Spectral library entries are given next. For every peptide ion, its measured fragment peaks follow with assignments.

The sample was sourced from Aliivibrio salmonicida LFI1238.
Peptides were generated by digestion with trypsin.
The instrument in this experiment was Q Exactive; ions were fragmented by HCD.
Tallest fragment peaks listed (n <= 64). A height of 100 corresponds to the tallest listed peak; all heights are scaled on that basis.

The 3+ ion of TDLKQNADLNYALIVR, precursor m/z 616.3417
129.066:7.6|129.102:52.7|130.086:10.3|136.076:80.6 "imm(Y)"|143.118:7.9|147.113:8.5|158.092:8.9 "y1-NH3"|171.076:15.4|
175.119:50.0 "y1"|183.113:7.4|183.149:6.8|185.092:17.2|185.128:7.8 "int. AL"|185.165:7.5|189.087:18.1 "a2"|199.181:8.6 "int. LI-CO"|
200.139:8.4 "int. LN-CO"|201.123:16.7 "int. DL-CO"|203.102:8.1|207.113:37.7 "int. YA-CO"|217.082:35.4 "b2"|227.175:6.9 "int. LI"|228.134:14.1 "int. LN"|229.118:8.6 "int. DL"|
235.108:38.6 "int. YA"|242.186:9.1 "int. LK"|250.118:14.2 "int. NY-CO"|257.161:17.2 "y2-NH3"|261.155:10.2|274.187:21.2 "y2"|278.113:9.7 "int. NY"|330.166:7.6 "b3"|
332.160:8.8|334.176:10.4|348.191:6.9 "int. YAL"|349.151:7.3 "int. NYA"|370.245:8.9 "y3-NH3"|387.271:44.8 "y3"|441.212:9.6|443.717:9.4 "b8²⁺"|
447.219:10.2|500.355:81.3 "y4"|525.267:8.0|557.268:11.8|571.392:100.0 "y5"|586.318:8.9 "b5"|631.204:8.6|669.335:24.8|
670.348:26.4|700.368:17.6 "b6"|734.455:58.6 "y6"|735.401:19.6|784.356:7.5|785.372:7.6|831.472:12.9 "y7-NH3"|848.498:50.9 "y7"|
859.469:7.6|881.414:29.5|886.426:35.7 "b8"|898.467:11.9|944.558:7.9 "y8-NH3"|961.582:10.9 "y8"|1028.482:7.8|1113.555:8.8 "b10"
Probability correct: 0.99

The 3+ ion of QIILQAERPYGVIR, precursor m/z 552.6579
116.071:4.1|120.081:14.3|129.066:14.8|129.102:26.6|130.086:5.8|136.076:45.9 "imm(Y)"|143.118:5.3|147.113:7.8|
155.082:4.2|155.118:4.3|158.092:7.8 "y1-NH3"|159.076:4.7|169.133:8.0|173.128:9.3|175.119:46.8 "y1"|183.113:4.0|
185.165:4.8|187.144:4.2|196.144:74.8|197.128:30.2|199.180:14.3 "int. II-CO"|201.123:4.7|214.155:40.8 "a2"|215.139:4.3|
224.139:32.0 "b2-H2O"|225.123:7.5 "b2-NH3"|227.175:5.3 "int. II"|242.150:19.2 "b2"|249.160:6.7|258.145:5.5|271.176:5.9 "y2-NH3"|276.155:4.7|
310.212:5.0|337.223:10.0 "b3-H2O"|338.207:12.0 "b3-NH3"|352.708:4.5 "y6²⁺"|355.234:5.4 "b3"|357.692:6.0|430.758:16.0 "y7²⁺"|444.293:5.3 "y4"|
482.272:5.3|490.289:4.9|495.279:7.9 "y8²⁺"|530.799:45.5 "y9²⁺"|546.654:44.9 "parent-H2O³⁺"|565.311:6.9|577.309:4.0|583.319:9.9|
585.823:8.7 "y10-H2O²⁺"|586.316:17.5 "y10-NH3²⁺"|594.828:56.4 "y10²⁺"|621.327:8.0|633.852:5.1|634.353:7.0|651.369:74.7 "y11²⁺"|704.409:22.7 "y6"|
707.911:100.0 "y12²⁺"|714.378:14.0|764.453:7.1 "y13²⁺"|822.445:4.9|854.427:4.5|972.526:4.4 "y8-NH3"|1043.566:6.9 "y9-NH3"|1127.623:4.1
Probability correct: 0.99

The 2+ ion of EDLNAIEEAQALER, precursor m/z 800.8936
120.081:30.3|129.102:17.1|130.086:5.6|136.076:24.0|147.113:10.3|157.097:4.0|158.092:6.7 "y1-NH3"|175.119:25.2 "y1"|
181.061:5.8|183.113:6.6|185.128:4.9 "int. AI"|185.165:4.4|186.087:12.5 "int. NA"|187.144:9.4|199.071:9.0|201.123:7.7 "int. DL-CO"|
215.139:6.8 "int. IE-CO"|217.082:5.4 "a2"|227.066:16.7 "b2-H2O"|228.134:22.4 "int. LN"|229.118:6.8 "int. DL"|233.165:25.1|235.144:11.8|243.109:4.3|
243.133:7.0 "int. IE"|245.077:35.2 "b2"|249.089:5.5|254.150:8.7|261.160:12.7|271.092:4.3|294.145:5.3|299.171:19.0 "int. LNA"|
304.161:12.4 "y2"|312.155:6.6|313.139:4.0|340.149:11.5 "b3-H2O"|343.161:7.2 "int. DLN"|358.160:8.3 "b3"|367.234:8.7|409.172:10.1|
414.199:6.9 "int. DLNA"|417.245:10.5 "y3"|430.156:7.6|454.194:14.0 "b4-H2O"|455.174:7.7 "b4-NH3"|472.202:5.9 "b4"|488.283:16.3 "y4"|498.219:6.6|
515.246:4.1 "a5"|525.230:36.3 "b5-H2O"|526.216:6.6 "b5-NH3"|543.241:21.2 "b5"|593.294:8.4|611.303:5.1|616.341:14.1 "y5"|687.378:34.2 "y6"|
731.394:6.0|794.405:4.2|816.420:34.4 "y7"|927.453:12.8 "y8-H2O"|945.463:100.0 "y8"|1058.547:58.7 "y9"|1129.586:26.7 "y10"|1243.628:14.7 "y11"
Probability correct: 0.99